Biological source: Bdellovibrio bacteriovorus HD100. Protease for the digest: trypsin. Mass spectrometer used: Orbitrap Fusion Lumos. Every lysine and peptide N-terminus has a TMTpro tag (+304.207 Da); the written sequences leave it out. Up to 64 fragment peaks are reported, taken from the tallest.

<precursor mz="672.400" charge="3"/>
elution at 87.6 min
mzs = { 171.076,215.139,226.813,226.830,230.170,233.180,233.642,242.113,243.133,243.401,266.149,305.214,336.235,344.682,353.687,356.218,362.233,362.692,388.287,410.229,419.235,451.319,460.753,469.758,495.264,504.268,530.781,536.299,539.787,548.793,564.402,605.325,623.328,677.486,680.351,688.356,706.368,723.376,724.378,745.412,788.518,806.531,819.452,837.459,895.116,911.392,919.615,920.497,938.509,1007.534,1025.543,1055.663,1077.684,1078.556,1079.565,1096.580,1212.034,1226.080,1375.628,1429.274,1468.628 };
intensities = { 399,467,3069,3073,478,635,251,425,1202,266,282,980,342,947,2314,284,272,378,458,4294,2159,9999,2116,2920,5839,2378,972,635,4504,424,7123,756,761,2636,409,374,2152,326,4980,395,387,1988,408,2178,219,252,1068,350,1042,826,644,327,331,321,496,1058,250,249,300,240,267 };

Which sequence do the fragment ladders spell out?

The precursor m/z of 672.400 at charge 3+ translates to a neutral mass of 2014.178 Da.

y ladder (C-terminus first), start = water + proton (19.018):
y1 451.319: +432.301 = K(+304.21)
y2 564.402: +113.083 = L/I
y3 677.486: +113.084 = L/I
y4 806.531: +129.045 = E
y5 919.615: +113.084 = L/I
y7 1077.684: +158.069 = possibly A + S, or G + T (order not shown)
Remainder from the last y ion to MH+: 937.50 = residues left unassigned

b series read N-terminus first; origin at a proton (1.007):
b1 362.233: +361.226 = G with the terminal +304.21
b3 536.299: +174.066 = possibly A + C, or S + S (order not shown)
b4 623.328: +87.029 = S
b5 724.378: +101.050 = T
b6 837.459: +113.081 = L/I
b7 938.509: +101.050 = T
b8 1025.543: +87.034 = S
b9 1096.580: +71.037 = A

Result: G<gap 174.066>STLTSALELLK, incomplete where a mass is shown. Read L as L or I.

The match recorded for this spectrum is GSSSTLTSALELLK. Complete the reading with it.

The gap of 174.066 is SS, calculated 174.064.
Whole peptide: calculated 2014.181 Da, measured 2014.178.

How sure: confident, 99%
Peak labels:
y1: 451.319
y2: 564.402
b5: 724.378
y3: 677.486
b6: 837.459
b5-H2O: 706.368
y4: 806.531
int(LE): 243.133
y5: 919.615
b9: 1096.580
b7: 938.509
cleaved tag: 305.214
b8-H2O: 1007.534
b4: 623.328
b4-H2O: 605.325
b8: 1025.543
b3: 536.299
int(TL): 215.139
b6-H2O: 819.452
y4-H2O: 788.518
b7-H2O: 920.497
y7: 1077.684
b9-H2O: 1078.556
int(LEL): 356.218
b1: 362.233